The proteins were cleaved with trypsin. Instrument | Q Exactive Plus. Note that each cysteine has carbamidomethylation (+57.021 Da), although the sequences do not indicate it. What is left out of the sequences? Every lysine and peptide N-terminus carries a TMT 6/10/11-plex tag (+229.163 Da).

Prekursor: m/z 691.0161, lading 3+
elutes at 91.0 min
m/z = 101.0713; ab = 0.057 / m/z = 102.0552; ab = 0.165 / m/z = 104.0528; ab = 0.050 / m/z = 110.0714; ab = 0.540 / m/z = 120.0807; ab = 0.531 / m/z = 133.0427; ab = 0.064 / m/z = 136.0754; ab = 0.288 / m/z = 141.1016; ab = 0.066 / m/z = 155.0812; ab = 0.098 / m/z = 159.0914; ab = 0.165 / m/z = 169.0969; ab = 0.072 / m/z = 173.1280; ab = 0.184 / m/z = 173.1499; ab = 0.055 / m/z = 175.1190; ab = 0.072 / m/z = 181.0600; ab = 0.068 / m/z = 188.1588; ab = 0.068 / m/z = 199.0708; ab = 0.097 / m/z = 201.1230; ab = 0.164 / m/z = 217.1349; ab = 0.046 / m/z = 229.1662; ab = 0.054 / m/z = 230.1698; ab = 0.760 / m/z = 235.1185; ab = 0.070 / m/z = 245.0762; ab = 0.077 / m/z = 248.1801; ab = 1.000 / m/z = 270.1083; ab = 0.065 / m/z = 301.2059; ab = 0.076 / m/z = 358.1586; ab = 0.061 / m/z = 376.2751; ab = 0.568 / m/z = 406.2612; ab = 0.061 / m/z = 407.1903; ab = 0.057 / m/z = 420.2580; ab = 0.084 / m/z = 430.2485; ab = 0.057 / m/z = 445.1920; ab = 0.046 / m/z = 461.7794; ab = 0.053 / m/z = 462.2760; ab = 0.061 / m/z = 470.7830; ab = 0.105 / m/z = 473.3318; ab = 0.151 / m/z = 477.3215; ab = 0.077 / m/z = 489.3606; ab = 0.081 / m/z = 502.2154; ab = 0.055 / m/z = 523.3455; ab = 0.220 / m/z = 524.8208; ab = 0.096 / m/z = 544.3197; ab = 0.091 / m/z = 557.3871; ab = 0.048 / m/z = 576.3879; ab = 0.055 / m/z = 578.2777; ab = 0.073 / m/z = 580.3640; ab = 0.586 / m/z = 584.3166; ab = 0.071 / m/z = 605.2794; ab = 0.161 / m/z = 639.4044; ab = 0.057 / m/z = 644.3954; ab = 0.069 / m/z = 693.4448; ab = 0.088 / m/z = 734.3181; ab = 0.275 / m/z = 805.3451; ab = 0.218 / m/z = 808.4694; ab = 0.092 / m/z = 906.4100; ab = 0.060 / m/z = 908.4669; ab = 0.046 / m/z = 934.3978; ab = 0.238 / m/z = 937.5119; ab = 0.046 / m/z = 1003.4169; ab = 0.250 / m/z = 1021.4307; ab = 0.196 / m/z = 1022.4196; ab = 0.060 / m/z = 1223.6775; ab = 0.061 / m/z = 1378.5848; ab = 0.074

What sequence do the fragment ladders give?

Given a precursor m/z of 691.0161 and a charge of 3+, the neutral mass equals 2070.026 Da.

y-ion ladder, read starting at the C-terminus, from H2O plus a proton (19.018):
y1 376.2751: +357.2573 = K(+229.16)
y2 523.3455: +147.0704 = F
y3 580.3640: +57.0185 = G
y4 693.4448: +113.0808 = L/I
y5 808.4694: +115.0246 = D
y6 937.5119: +129.0425 = E
From the final y ion to the whole peptide (MH+): 1133.52 = a gap of unknown composition

b ladder, starting at 1.007 for a proton, read from the N-terminus:
b ion 605.2794: +604.2721 = a gap of unknown composition
b ion 734.3181: +129.0387 = E
b ion 805.3451: +71.0270 = A
b ion 934.3978: +129.0527 = E
b ion 1021.4307: +87.0329 = S
b ion 1378.5848: +357.1541 = a gap of unknown composition

Given the precursor mass, the b ion at 1021.4307 and the y ion at 937.5119 break bonds that are 113.10 apart: L/I

So far the sequence reads (604.2721 Da)EAESLEDLGFK, with masses in place of the unread parts. Leu and Ile weigh the same, so both are written L.

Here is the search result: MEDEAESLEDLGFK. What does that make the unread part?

(tmt)-MED accounts for the 604.2721 gap (calc. 604.273).
Its calculated mass is 2070.023 Da, and the precursor gives 2070.026.

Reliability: very strong
Annotated peaks: 230.17: cleaved tag, 580.36: y3, 376.28: y1, 120.08: imm(F), 734.32: b4, 1003.42: b7-H2O, 934.40: b6, 523.35: y2, 805.35: b5, 1021.43: b7, 102.06: imm(E), 605.28: b3, 808.47: y5, 693.44: y4, 1378.58: b10, 358.16: int. LED, 906.41: a6, 104.05: imm(M), 937.51: y6, 445.19: int. SLED